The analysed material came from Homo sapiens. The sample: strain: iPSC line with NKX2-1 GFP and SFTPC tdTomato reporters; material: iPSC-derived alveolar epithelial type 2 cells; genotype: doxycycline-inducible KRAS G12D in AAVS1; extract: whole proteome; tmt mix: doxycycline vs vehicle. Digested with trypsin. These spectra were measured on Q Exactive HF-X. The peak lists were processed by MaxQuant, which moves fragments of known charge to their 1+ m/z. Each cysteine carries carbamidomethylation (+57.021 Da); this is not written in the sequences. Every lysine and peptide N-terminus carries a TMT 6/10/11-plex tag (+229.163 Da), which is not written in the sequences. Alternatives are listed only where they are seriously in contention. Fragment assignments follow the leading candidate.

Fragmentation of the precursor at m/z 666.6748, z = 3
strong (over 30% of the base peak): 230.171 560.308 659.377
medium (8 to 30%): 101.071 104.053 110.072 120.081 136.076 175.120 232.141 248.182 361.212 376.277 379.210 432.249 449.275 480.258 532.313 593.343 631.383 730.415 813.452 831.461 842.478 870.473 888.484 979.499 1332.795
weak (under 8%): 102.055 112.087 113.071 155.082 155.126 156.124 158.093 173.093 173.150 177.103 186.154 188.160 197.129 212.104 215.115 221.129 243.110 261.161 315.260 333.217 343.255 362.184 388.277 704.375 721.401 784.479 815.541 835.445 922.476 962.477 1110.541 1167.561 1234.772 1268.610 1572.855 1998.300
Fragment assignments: {"y1 +R": 175.120, "y2 +G": 232.141, "y3 +F": 379.210, "y4 +T": 480.258, "y5 +I": 593.343, "y6 +Q": 721.401, "y7 +N": 835.445, "y8 +S": 922.476, "y9 +G": 979.499, "y10 +M": 1110.541, "y11 +G": 1167.561, "y12 +T": 1268.610, "b1 +M": 361.212, "b2 +A": 432.249, "b3 +Q": 560.308, "b4 +V": 659.377, "b5 +A": 730.415, "b6 +T": 831.461, "b7 +G": 888.484, "y1-NH3": 158.093, "y2-NH3": 215.115, "y3-NH3": 362.184, "y6-NH3": 704.375, "y9-NH3": 962.477, "b6-H2O": 813.452, "b7-H2O": 870.473, "a1": 333.217, "a3": 532.313, "a4": 631.383, "internal AT-H2O": 155.082, "internal AT": 173.093, "internal NQ": 243.110, "Q immonium": 101.071, "M immonium": 104.053, "R-NH3 immonium": 112.087, "F immonium": 120.081, "tag ion": 230.171}
Proposed sequence: MAQVATGMGSNQITFGR (99%)
Elemental formula: C81[13C]4H141N24[15N]O26S2
Precursor error: +0.0 ppm
Backbone bonds with an ion: 16 of 16
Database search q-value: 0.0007
Neutral mass: 1997.003 Da
Order not fixed by the main ion series: none